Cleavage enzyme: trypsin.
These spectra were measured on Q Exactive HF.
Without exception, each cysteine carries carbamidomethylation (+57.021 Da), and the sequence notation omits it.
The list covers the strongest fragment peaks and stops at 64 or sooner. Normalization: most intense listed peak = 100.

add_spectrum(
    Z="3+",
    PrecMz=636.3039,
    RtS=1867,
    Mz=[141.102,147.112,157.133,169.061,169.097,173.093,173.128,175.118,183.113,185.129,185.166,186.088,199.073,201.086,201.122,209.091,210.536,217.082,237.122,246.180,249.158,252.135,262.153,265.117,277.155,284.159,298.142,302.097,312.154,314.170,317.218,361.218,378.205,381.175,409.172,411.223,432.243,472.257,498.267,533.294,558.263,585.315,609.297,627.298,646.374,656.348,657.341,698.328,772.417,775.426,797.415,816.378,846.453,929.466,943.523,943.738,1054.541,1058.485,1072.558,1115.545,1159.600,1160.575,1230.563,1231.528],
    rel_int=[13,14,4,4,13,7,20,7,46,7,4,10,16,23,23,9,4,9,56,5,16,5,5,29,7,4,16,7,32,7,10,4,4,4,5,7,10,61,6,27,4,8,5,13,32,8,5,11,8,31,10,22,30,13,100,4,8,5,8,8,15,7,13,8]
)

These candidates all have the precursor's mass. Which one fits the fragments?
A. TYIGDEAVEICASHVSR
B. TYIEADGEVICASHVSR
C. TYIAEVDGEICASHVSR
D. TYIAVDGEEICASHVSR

TYIAEVDGEICASHVSR, labeled C.

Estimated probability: 99%
Interpreted peaks:
| m/z | ion |
|---|---|
| 175.118 | y1 |
| 237.122 | a2 |
| 262.153 | y2 |
| 265.117 | b2 |
| 361.218 | y3 |
| 378.205 | b3 |
| 558.263 | y10²⁺ |
| 585.315 | y5 |
| 656.348 | y6 |
| 816.378 | y7 |
| 929.466 | y8 |
| 1058.485 | y9 |
| 1115.545 | y10 |
| 1230.563 | y11 |